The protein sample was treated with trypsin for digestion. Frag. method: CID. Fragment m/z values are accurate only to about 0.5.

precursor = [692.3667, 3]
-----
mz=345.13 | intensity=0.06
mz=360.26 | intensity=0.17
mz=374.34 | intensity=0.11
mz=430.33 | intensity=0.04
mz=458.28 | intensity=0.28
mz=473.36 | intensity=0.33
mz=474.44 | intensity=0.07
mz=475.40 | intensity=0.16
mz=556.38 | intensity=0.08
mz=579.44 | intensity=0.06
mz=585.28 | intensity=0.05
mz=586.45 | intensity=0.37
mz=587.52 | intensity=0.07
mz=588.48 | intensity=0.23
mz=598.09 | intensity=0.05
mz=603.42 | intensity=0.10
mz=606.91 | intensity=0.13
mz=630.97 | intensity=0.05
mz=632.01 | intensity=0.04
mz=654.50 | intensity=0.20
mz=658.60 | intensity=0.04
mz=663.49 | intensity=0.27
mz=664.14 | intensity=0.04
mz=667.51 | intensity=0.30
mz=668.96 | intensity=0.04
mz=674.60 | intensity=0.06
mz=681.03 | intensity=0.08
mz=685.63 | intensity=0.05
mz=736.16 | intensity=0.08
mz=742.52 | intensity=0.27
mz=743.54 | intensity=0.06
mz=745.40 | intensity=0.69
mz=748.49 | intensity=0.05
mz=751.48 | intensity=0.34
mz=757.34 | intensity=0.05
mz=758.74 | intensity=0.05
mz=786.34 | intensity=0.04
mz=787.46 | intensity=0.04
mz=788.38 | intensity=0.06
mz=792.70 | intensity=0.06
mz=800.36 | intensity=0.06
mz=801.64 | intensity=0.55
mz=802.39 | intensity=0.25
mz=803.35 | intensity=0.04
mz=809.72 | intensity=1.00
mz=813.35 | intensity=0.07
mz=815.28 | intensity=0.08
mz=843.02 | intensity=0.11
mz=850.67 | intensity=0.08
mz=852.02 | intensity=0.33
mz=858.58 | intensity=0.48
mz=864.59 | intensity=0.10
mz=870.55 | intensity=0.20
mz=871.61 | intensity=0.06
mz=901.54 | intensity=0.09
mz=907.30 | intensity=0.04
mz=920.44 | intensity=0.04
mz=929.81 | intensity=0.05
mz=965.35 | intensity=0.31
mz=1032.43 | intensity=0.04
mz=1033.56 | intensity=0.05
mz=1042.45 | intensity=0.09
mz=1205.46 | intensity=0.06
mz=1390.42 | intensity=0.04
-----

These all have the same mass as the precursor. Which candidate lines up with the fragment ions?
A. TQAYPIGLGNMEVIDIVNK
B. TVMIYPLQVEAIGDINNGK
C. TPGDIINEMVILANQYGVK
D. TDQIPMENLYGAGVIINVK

It's D: TDQIPMENLYGAGVIINVK.

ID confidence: secure, 99%
Ion assignments: 360.26 y3, 473.36 y4, 586.45 y5, 685.63 y6, 742.52 y7, 870.55 y9, 1033.56 y10, 630.97 y12++, 809.72 y15++, 345.13 b3, 458.28 b4, 815.28 b7, 1042.45 b9, 1205.46 b10, 603.42 b10++, 745.40 b14++, 801.64 b15++, 858.58 b16++, 965.35 b18++, 901.54 a8, 667.51 b12++ or y6-H2O, 474.44 y4 13C, 587.52 y5 13C, 743.54 y7 13C, 871.61 y9 13C